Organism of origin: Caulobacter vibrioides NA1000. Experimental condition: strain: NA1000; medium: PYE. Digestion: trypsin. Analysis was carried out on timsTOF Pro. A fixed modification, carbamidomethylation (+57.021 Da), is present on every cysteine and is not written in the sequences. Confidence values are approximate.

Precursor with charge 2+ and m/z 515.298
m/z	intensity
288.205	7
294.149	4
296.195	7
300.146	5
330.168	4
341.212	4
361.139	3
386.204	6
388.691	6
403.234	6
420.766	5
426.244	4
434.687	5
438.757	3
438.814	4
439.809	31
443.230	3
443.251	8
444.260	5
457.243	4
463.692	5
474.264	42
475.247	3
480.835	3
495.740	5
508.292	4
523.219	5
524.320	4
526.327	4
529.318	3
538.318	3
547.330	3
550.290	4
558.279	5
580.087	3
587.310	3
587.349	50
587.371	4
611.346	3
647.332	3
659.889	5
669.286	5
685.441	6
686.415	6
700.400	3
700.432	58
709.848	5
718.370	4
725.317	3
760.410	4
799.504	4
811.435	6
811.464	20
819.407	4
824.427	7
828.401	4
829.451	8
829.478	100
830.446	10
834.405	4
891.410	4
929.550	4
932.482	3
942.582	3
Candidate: SIELLALDR
Chance of being right: 0.99
Next best: nothing close
Mods: none | Elemental formula: C45H80N12O15 | Calculated mass: 1028.5866 Da | Matched intensity: 53% | Bonds covered: 5 of 8 | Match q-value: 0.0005 | Protein: LexA-related transcriptional repressor (CCNA_00080, A0A0H3C567) | Location: 182-190 | Residues whose order the peaks leave open: S1-I2, L7-R9
What each peak is:
- 829.478: y7
- 700.432: y6
- 587.349: y5
- 474.264: y4
- 811.464: y7-H2O
- 443.251: b4
- 386.204: y3-NH3
- 403.234: y3
- 457.243: y4-NH3
- 330.168: b3
- 538.318: b5-H2O